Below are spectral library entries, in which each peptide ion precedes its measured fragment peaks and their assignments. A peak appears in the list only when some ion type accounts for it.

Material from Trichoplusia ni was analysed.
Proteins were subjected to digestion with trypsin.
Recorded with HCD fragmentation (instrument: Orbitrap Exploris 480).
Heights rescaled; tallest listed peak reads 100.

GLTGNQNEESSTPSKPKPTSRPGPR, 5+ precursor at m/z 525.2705
[143.12,100] [a2] [159.08,6] [int TG] [171.11,32] [b2] [185.09,5] [int PS] [226.08,6] [int NE-H2O] [226.16,7] [int KP] [244.10,8] [int NE] [273.12,9] [int TGN]
[313.19,12] [int PSK] [401.18,7] [int TGNQ] [407.58,7] [y11^3+] [426.25,7] [y4] [434.25,14] [y8^2+] [468.94,87] [y13^3+] [502.63,14] [y14^3+] [531.64,15] [y15^3+]
[538.31,8] [y10-NH3^2+] [546.82,58] [y10^2+] [560.65,76] [y16^3+] [603.66,30] [y17^3+] [610.87,6] [y11^2+] [611.37,7] [y11^2+ 13C] [646.68,15] [y18^3+] [654.39,13] [y12^2+]
[684.69,19] [y19^3+] [702.91,86] [y13^2+] [753.44,13] [y14^2+] [796.96,15] [y15^2+] [840.47,12] [y16^2+] [904.99,6] [y17^2+]
Chance of being right: 0.99

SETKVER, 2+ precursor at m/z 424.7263
[175.12,28] [y1] [189.09,68] [a2] [212.14,4] [int TK-H2O] [217.08,46] [b2] [230.15,12] [int TK] [257.66,6] [y4-NH3^2+] [266.17,4] [y4^2+] [304.16,10] [y2]
[307.69,11] [y5-H2O^2+] [316.69,38] [y5^2+] [372.21,22] [y6-H2O^2+] [381.21,4] [y6^2+] [403.23,52] [y3] [415.73,7] [p-H2O^2+] [531.33,47] [y4] [614.36,4] [y5-H2O]
[615.35,9] [y5-NH3] [632.38,100] [y5] [761.42,6] [y6]
Chance of being right: 0.99

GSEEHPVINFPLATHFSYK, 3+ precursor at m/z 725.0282
[120.08,100] [Imm-F] [129.10,7] [y1-H2O] [130.09,6] [y1-NH3] [136.08,4] [Imm-Y] [145.06,4] [b2] [147.11,7] [y1] [169.13,7] [int PV-CO] [183.15,17] [int PL-CO]
[197.13,7] [int PV] [211.15,9] [int PL] [228.14,5] [int IN] [239.12,4] [int TH] [256.09,4] [b3-H2O] [267.11,3] [int EH] [282.18,4] [int PLA] [285.14,3] [int HF]
[310.15,4] [int ATH] [310.18,5] [y2] [341.17,3] [y5^2+] [386.18,4] [int THF] [397.21,8] [y3] [424.26,5] [int PVIN] [457.22,4] [int ATHF] [473.23,4] [b9-H2O^2+]
[482.23,4] [b9^2+] [512.21,15] [a5] [520.29,5] [int PLATH] [522.20,3] [b5-H2O] [523.28,4] [y9-H2O^2+] [532.29,23] [y9^2+] [540.21,27] [b5] [544.28,13] [y4]
[555.77,6] [b10^2+] [571.33,4] [int PVINF] [605.82,3] [y10^2+] [637.26,4] [b6] [667.36,9] [int PLATHF] [681.34,14] [y5] [736.33,21] [b7] [782.39,21] [y6]
[821.42,5] [a8] [835.41,3] [y7-H2O] [849.42,24] [b8] [853.43,38] [y7] [935.47,8] [a9] [945.45,3] [b9-H2O] [963.46,56] [b9] [966.51,26] [y8]
[1045.55,6] [y9-H2O] [1063.56,58] [y9] [1082.54,8] [a10] [1093.51,5] [b10-NH3] [1110.53,32] [b10] [1210.64,4] [y10] [1324.68,4] [y11]
Chance of being right: 0.99

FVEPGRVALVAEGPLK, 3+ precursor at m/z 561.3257
[120.08,100] [Imm-F] [129.10,12] [y1-H2O] [130.09,8] [y1-NH3] [143.12,3] [int VA-CO] [147.11,16] [y1] [155.08,6] [int PG] [157.13,17] [int AL-CO] [171.11,8] [int VA]
[185.13,3] [int AL] [211.15,3] [int PL] [219.15,79] [a2] [229.12,3] [int VE] [247.15,23] [b2] [357.25,9] [y3] [393.23,3] [b7^2+] [414.27,17] [y4]
[476.27,3] [b9-H2O^2+] [525.31,3] [y5-H2O] [543.32,5] [y5] [605.37,3] [y12^2+] [614.36,11] [y6] [653.90,71] [y13^2+] [709.42,11] [y14-H2O^2+] [713.43,7] [y7]
[718.42,43] [y14^2+] [767.96,9] [y15^2+] [768.46,10] [y15^2+ 13C] [969.56,4] [b9]
Chance of being right: 0.99

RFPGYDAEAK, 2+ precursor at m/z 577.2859
[127.09,4] [int PG-CO] [129.10,70] [y1-H2O] [130.09,30] [y1-NH3] [136.08,11] [Imm-Y] [147.11,51] [y1] [155.08,4] [int PG] [200.14,11] [y2-H2O] [201.09,8] [int AE]
[218.15,68] [y2] [276.19,4] [a2] [304.18,16] [b2] [329.19,16] [y3-H2O] [347.20,4] [y3] [368.68,7] [b6^2+] [404.20,9] [b7^2+] [418.23,20] [y4]
[433.17,4] [int PGYD] [458.25,7] [b4] [568.28,5] [p-H2O^2+] [568.78,9] [p-NH3^2+] [621.32,10] [b5] [719.32,8] [b6-NH3] [736.35,100] [b6] [790.36,6] [b7-NH3]
[807.38,53] [b7] [850.40,10] [y8] [908.43,38] [a8] [936.43,84] [b8] [979.47,25] [a9] [1007.46,28] [b9]
Chance of being right: 0.99

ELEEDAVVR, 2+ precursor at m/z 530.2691
[175.12,57] [y1] [215.14,93] [a2] [225.12,34] [b2-H2O] [274.19,24] [y2] [373.26,42] [y3] [444.30,64] [y4] [559.32,79] [y5] [688.37,97] [y6]
[799.41,26] [y7-H2O] [817.41,100] [y7]
Chance of being right: 0.99